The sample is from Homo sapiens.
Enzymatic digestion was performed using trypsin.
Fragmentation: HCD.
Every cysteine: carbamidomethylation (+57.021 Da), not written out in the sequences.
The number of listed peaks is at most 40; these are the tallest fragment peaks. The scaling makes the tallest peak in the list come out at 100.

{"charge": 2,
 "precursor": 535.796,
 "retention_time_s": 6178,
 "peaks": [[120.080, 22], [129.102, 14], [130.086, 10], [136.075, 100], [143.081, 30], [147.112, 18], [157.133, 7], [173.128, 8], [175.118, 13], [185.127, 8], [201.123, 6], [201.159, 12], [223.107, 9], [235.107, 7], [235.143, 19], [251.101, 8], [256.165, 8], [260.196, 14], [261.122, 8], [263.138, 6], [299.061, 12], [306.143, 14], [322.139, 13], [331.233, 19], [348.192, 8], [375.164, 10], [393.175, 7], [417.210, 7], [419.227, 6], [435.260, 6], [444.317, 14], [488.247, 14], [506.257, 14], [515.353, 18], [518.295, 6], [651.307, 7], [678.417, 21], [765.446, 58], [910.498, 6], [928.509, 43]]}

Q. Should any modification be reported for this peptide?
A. Yes; carbamylation on the N-terminus.

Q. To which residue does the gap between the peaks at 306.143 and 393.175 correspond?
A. The gap comes to 87.032. The residue that fits is serine (S), residue mass 87.032.

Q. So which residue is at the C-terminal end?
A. The residue is lysine (K).

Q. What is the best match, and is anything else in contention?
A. (+43.01)-VYSYALALK, probability 0.99

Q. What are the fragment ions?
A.
129.102 → y1-H2O
130.086 → y1-NH3
136.075 → imm. Y
143.081 → b1
147.112 → y1
157.133 → int. AL-CO
185.127 → int. AL
223.107 → int. YS-CO
235.107 → int. YA
251.101 → int. YS
256.165 → int. ALA
260.196 → y2
306.143 → b2
322.139 → int. SYA
331.233 → y3
348.192 → int. YAL
375.164 → b3-H2O
393.175 → b3
419.227 → int. YALA
444.317 → y4
515.353 → y5
678.417 → y6
765.446 → y7
910.498 → y8-H2O
928.509 → y8

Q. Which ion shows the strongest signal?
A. m/z 136.075 = imm. Y; the immonium ion of tyrosine.